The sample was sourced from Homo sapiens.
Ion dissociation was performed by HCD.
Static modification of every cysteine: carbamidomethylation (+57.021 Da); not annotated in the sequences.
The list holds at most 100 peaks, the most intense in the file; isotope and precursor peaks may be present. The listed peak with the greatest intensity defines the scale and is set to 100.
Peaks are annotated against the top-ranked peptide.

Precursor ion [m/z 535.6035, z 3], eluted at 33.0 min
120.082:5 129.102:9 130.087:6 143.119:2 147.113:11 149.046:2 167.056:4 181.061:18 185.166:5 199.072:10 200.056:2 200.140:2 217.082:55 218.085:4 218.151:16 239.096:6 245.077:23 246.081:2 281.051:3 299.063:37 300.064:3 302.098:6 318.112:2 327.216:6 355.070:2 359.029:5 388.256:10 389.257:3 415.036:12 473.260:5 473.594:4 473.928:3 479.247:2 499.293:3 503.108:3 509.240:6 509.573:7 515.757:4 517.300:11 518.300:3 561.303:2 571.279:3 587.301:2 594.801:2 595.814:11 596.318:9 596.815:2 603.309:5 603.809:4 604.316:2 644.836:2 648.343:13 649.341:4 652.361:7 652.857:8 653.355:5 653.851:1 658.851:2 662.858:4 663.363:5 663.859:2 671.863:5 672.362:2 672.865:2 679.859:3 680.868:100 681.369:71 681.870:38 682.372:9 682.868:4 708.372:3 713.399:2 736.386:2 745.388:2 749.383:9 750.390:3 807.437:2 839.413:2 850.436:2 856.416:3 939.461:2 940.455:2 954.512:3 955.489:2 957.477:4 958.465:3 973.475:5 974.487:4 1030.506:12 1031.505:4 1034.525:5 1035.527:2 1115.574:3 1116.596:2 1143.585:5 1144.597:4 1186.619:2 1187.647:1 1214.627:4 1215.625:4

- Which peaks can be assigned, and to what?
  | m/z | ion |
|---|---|
| 129.10 | y1-18 |
| 130.09 | y1-17 |
| 147.11 | y1 |
| 200.14 | y2-18 |
| 217.08 | a2 |
| 218.09 | a2 13C |
| 218.15 | y2 |
| 245.08 | b2 |
| 246.08 | b2 13C |
| 302.10 | b3 |
| 318.11 | int. MEG |
| 327.22 | int. GIR |
| 388.26 | y4 |
| 389.26 | y4 13C |
| 499.29 | y5-18 |
| 517.30 | y5 |
| 518.30 | y5 13C |
| 571.28 | b5 |
| 587.30 | y11-17^2 |
| 595.81 | y11^2 |
| 596.32 | y11^2 13C |
| 596.82 | y11^2 13C2 |
| 648.34 | y6 |
| 649.34 | y6 13C |
| 652.36 | y12^2 |
| 671.86 | y13-18^2 |
| 672.36 | y13-18^2 13C |
| 672.87 | y13-18^2 13C2 |
| 680.87 | y13^2 |
| 681.37 | y13^2 13C |
| 681.87 | y13^2 13C2 |
| 682.37 | y13^2 13C3 |
| 736.39 | y14-18^2 |
| 745.39 | y14^2 |
| 749.38 | y7 |
| 750.39 | y7 13C |
| 850.44 | y8 |
| 856.42 | b8 |
| 939.46 | b9-18 |
| 1034.53 | y10 |
| 1035.53 | y10 13C |

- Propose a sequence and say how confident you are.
  * DEGIRPSTTMEGLAK (firm, 99%)

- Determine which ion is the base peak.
  m/z: 680.868 | Ion: y13^2 | Description: the last 13 residues (GIRPSTTMEGLAK), charge 2+